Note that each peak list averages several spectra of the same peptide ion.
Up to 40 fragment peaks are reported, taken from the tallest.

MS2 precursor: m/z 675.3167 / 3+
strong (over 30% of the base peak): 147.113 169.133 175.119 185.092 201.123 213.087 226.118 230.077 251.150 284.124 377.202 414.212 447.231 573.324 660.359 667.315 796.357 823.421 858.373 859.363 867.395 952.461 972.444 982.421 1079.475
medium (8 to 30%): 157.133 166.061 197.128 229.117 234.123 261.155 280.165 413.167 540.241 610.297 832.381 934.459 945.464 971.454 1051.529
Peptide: KTAEEWSIPDAEGYANSR (confidence 99%)
Elemental formula: C87H130N24O32; Intensity explained: 31%; Cleavages seen: 9 of 17; Stretches of unproven order: K1-S7, A15-S17
Peak labels:
175.119,y(1)
447.231,y(4)
610.297,y(5)
667.315,y(6)
796.357,y(7)
867.395,y(8)
982.421,y(9)
1079.475,y(10)
540.241,y(10)++
832.381,b(7)
945.464,b(8)
284.124,PDA internal
413.167,PDAE internal

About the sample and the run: Taxon: Escherichia coli. Fragmentation mode: HCD.